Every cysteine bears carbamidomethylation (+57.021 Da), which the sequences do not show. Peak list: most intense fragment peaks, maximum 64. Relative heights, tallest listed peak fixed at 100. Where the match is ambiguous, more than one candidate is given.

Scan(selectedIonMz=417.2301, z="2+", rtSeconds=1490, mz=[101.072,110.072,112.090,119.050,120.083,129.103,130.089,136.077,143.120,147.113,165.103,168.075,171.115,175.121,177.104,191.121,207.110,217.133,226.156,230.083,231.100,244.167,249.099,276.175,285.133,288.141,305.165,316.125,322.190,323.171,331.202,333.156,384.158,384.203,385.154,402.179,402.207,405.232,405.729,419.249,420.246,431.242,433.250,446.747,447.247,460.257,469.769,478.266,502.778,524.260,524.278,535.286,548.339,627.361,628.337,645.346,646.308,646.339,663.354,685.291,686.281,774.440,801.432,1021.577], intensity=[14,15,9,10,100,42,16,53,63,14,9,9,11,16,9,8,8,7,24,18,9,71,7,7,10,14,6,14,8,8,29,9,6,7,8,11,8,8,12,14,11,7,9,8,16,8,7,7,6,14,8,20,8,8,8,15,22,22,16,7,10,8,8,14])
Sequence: GLQGFSPK
P(correct): 0.99
Alternative assignments: none
PTMs: none; Calculated mass: 832.4443 Da; Share of listed intensity explained: 48%; Precursor neutral mass: 832.446 Da; Stretches of unproven order: G1-L2
Annotated peaks:
101.072  imm(Q)
120.083  imm(F)
129.103  y1-H2O
143.120  a2
147.113  y1
171.115  b2
226.156  y2-H2O
244.167  y2
323.171  y6-H2O++
331.202  y3
333.156  int QGF
460.257  y4-H2O
478.266  y4
535.286  y5
645.346  y6-H2O
646.308  y6-NH3
663.354  y6

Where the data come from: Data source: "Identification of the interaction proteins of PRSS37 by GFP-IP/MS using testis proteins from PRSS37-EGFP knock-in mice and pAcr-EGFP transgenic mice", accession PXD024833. Species: Mus musculus. The study seeks interaction partners of the testis serine protease PRSS37. GFP immunoprecipitations from testis lysates of PRSS37-EGFP knock-in heterozygous mice (three) were compared with those from pAcr-EGFP transgenic mice (three), which served as negative controls for nonspecific binding to anti-GFP beads. The sample: material: testis; genotype: PRSS37-EGFP knock-in heterozygous; extract: anti-GFP immunoprecipitation. Enzyme used for proteolysis: trypsin. Spectra were acquired on TripleTOF 5600.